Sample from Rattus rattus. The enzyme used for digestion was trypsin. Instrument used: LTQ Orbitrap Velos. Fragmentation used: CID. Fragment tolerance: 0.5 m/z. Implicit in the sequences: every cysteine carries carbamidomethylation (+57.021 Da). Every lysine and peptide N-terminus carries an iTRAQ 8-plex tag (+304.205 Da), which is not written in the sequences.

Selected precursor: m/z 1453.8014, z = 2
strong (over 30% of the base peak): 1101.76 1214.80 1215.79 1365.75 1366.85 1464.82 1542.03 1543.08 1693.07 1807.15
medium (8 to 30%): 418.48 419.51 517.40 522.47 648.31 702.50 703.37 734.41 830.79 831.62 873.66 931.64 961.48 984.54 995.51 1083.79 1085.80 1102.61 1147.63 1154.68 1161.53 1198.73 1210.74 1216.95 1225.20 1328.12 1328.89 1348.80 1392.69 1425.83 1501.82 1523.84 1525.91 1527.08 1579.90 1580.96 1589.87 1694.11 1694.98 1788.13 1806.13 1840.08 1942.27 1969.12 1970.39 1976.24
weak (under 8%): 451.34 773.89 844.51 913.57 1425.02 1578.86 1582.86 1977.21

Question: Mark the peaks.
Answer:
m/z 451.34: y1
m/z 522.47: y2
m/z 1154.68: y8
m/z 1365.75: y10
m/z 1464.82: y11
m/z 1579.90: y12
m/z 1693.07: y13
m/z 1806.13: y14
m/z 1976.24: y16
m/z 418.48: b1
m/z 517.40: b2
m/z 702.50: b4
m/z 830.79: b6
m/z 931.64: b7
m/z 1101.76: b9
m/z 1214.80: b10
m/z 1542.03: b13
m/z 1840.08: b16
m/z 1969.12: b17
m/z 1348.80: y10-NH3
m/z 913.57: b7-H2O
m/z 984.54: b8-H2O
m/z 1083.79: b9-H2O
m/z 1425.02: b12-H2O
m/z 1425.83: b12-NH3
m/z 831.62: b6 iso1
m/z 1102.61: b9 iso1
m/z 1215.79: b10 iso1
m/z 1366.85: y10 iso1
m/z 1543.08: b13 iso1
m/z 1580.96: y12 iso1
m/z 1694.11: y13 iso1
m/z 1977.21: y16 iso1

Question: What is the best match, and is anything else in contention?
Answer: LVGQGATAVLLDVPNSEGETEAK
Confidence: almost certain, 99%

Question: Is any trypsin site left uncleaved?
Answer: No missed sites.

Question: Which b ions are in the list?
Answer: b1, b2, b4, b6, b7, b9, b10, b13, b16 and b17.

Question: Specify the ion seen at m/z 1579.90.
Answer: The m/z 1579.90 peak is y12, meaning the last 12 residues (DVPNSEGETEAK), charge 1+.

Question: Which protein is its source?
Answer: 3-hydroxyacyl-CoA dehydrogenase type-2 (Hsd17b10, O70351, Rattus norvegicus), residues 30 to 52.